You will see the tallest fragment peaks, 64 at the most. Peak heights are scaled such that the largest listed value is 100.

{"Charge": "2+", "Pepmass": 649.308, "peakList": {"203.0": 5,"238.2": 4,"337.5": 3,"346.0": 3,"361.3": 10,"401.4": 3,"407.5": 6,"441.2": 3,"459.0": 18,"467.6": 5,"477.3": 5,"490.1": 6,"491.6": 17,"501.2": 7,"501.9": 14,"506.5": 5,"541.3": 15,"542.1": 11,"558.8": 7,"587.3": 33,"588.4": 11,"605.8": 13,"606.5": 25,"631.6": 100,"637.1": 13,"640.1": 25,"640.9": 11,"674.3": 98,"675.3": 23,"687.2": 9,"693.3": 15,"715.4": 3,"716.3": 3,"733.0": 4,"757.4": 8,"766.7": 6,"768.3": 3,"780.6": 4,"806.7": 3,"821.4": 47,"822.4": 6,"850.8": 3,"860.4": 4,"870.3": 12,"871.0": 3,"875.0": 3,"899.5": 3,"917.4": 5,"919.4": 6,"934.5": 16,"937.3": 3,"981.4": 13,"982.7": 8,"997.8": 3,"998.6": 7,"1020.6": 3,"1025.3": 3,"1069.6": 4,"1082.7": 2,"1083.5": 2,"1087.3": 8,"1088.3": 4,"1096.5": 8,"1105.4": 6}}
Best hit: ESFLM[Oxidation]SPESVR
Estimated probability: 99%
Modifications: oxidation on M5; Formula: C55H88N14O20S; Monoisotopic mass: 1296.6020 Da; Explained intensity: 40%; Bonds covered: 6 of 10; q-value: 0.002; Protein: Pericentrin (PCNT, O95613); Residues: 1240-1250; Taxon: Homo sapiens; Measured neutral mass: 1296.601 Da
Annotated peaks:
361.3,y3+
587.3,y5+
674.3,y6+
821.4,y7+
934.5,y8+
541.3,y9++
477.3,b4+
937.3,b8+
917.4,y8-NH3+
693.3,b6-H2O+
919.4,b8-H2O+
588.4,y5+ M+1
675.3,y6+ M+1
822.4,y7+ M+1

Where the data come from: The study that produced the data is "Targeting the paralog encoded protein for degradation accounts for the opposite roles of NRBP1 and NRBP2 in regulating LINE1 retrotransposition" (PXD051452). The origin of the sample is Homo sapiens. The study asks how the paralogous pseudokinases NRBP1 and NRBP2 regulate LINE1 retrotransposition. Endogenous NRBP1/2 was immunoprecipitated from MCF-7 cells with an antibody recognising both proteins and compared with a normal rabbit IgG control, in three replicates, to define the interactome. Proteolytic enzyme: trypsin. Fragment masses are of low resolution, good to about 0.5 m/z.